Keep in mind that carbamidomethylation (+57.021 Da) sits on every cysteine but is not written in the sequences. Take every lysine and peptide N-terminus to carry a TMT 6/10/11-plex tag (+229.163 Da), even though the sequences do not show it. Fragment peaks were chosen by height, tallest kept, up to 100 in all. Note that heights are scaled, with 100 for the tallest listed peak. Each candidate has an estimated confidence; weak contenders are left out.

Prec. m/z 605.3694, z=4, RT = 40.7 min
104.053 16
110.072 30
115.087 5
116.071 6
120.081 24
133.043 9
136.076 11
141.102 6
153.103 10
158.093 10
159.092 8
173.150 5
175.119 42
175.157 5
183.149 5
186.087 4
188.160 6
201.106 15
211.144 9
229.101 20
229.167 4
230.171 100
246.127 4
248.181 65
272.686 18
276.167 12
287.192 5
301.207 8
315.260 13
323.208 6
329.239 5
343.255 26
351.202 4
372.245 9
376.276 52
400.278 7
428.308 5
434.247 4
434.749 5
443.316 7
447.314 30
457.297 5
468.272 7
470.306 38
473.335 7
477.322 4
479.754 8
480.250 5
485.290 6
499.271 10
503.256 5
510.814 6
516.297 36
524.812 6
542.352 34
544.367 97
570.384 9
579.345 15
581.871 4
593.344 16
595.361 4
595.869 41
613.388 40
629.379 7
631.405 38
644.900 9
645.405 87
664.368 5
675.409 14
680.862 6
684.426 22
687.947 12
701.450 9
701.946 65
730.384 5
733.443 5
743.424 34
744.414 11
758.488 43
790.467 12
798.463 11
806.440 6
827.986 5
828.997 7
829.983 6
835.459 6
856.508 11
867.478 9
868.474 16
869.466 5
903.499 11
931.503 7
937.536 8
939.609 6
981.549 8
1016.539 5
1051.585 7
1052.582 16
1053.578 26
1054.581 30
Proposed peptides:
  GPTPKPPGVILPMMPAK | 99%
PTMs: only the fixed ones
Chemical formula: C104[13C]12H195N22[15N]3O25S2
Calculated monoisotopic mass: 2417.4511 Da
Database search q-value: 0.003
Organism: Homo sapiens
Residues the ladder does not order: P2-T3, P4-K5, P6-G8
Assigned peaks: M immonium at 104.05; whole tag at 230.17; y3²⁺ at 272.69; b1 at 287.19; PPGV internal at 351.20; y1 at 376.28; y2 at 447.31; a3 at 457.30; b5²⁺ at 470.31; b3 at 485.29; y3 at 544.37; b8²⁺ at 595.87; b9²⁺ at 645.41; y4 at 675.41; b10²⁺ at 701.95; b11²⁺ at 758.49; y5 at 806.44; y6 at 903.50; b5 at 939.61

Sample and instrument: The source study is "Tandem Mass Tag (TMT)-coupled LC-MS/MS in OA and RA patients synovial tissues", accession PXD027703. Organism(s): Homo sapiens. Sample conditions: run type: fraction series; material: synovial tissue; mixed groups: rheumatoid arthritis pools and osteoarthritis pools; extract: high pH reversed-phase peptide fraction. Digestion: trypsin. Which instrument and fragmentation? Q Exactive and HCD.